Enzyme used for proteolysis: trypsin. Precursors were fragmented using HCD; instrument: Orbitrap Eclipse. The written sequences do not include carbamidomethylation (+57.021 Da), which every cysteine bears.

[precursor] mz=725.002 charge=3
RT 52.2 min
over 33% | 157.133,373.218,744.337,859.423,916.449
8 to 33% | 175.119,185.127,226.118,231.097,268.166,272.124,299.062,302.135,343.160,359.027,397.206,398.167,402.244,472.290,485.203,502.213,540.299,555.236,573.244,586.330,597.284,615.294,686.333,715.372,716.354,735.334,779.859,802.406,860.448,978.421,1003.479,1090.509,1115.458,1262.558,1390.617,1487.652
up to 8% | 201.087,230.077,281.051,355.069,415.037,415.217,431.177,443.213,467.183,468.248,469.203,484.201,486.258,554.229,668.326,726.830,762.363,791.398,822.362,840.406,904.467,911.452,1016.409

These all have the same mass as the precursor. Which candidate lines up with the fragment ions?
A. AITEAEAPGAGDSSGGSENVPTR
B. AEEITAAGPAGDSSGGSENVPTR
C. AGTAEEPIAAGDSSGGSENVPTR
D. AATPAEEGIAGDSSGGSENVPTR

Candidate A. Compare the matched b and y ions: 22 for A, 20 for B, 13 for C and 13 for D.

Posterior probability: 0.99
Marked peaks: 373.218 is y3, 744.337 is y16^2, 916.449 is y9, 157.133 is a2, 859.423 is y8, 1003.479 is y10, 398.167 is internal PGAGD, 185.127 is b2, 1090.509 is y11, 586.330 is y5, 175.119 is y1, 735.334 is y16-H2O^2, 686.333 is b7, 615.294 is b6, 715.372 is y6, 779.859 is y17^2, 802.406 is y7, 272.124 is internal AEA, 226.118 is internal APG, 1262.558 is y13, 397.206 is b4-H2O, 231.097 is internal TE, 343.160 is internal ENV, 472.290 is y4, 1390.617 is y15, 1487.652 is y16, 302.135 is internal TEA, 597.284 is b6-H2O, 268.166 is b3-H2O, 201.087 is internal EA, 668.326 is b7-H2O, 486.258 is b5, 840.406 is b9, 911.452 is b10, 415.217 is b4, 468.248 is b5-H2O, 431.177 is internal TEAE